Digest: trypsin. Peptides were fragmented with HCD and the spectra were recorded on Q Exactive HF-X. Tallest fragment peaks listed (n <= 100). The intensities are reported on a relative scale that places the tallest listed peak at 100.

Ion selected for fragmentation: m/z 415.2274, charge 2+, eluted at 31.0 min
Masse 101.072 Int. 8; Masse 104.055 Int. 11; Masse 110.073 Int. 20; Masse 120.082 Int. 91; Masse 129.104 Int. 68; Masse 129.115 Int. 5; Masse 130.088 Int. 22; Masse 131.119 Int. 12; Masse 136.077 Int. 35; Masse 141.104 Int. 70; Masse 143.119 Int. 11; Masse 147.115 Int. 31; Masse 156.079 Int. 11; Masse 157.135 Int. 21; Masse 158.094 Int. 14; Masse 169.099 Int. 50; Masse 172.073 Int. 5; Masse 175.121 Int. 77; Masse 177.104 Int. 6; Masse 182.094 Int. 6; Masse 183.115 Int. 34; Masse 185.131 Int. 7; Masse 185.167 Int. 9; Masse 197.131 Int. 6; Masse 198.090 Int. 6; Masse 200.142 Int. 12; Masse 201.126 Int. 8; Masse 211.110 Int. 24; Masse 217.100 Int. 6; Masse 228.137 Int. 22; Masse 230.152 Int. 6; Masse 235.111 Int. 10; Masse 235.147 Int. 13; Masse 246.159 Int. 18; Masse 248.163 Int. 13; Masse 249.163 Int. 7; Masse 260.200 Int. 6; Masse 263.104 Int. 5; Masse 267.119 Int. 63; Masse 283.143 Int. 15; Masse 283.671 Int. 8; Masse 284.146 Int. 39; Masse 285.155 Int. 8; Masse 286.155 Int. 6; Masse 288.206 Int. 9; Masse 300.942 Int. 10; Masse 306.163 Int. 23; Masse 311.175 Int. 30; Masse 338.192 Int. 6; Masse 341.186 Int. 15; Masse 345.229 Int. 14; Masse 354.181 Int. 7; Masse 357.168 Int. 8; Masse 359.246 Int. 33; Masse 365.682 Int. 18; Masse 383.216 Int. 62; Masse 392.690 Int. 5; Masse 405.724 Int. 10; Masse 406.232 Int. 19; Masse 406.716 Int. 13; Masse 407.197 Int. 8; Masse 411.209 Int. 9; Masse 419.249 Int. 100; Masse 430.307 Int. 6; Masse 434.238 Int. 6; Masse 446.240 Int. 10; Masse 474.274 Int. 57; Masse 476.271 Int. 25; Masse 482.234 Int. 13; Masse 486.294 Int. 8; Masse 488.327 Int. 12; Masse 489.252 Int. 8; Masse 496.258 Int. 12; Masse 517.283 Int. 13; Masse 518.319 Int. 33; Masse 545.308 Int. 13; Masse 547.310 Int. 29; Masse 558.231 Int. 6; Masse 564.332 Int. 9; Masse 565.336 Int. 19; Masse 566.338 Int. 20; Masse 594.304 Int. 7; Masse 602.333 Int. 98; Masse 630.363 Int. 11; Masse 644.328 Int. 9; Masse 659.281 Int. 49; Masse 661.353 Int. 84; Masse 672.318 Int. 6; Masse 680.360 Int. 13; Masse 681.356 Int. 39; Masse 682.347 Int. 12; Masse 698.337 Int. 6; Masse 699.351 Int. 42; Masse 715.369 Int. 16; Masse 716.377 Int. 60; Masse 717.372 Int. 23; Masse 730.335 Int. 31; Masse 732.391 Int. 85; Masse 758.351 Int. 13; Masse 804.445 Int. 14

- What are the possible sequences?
    PANAMGIR [99%]

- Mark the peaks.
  [(104.055, "M immonium"), (129.115, "R immonium"), (141.104, "a2"), (158.094, "y1-NH3"), (169.099, "b2"), (175.121, "y1"), (283.143, "b3"), (288.206, "y2"), (345.229, "y3"), (354.181, "b4"), (406.716, "p-NH3 2+"), (476.271, "y4"), (547.310, "y5"), (644.328, "y6-NH3"), (661.353, "y6"), (715.369, "y7-NH3"), (732.391, "y7")]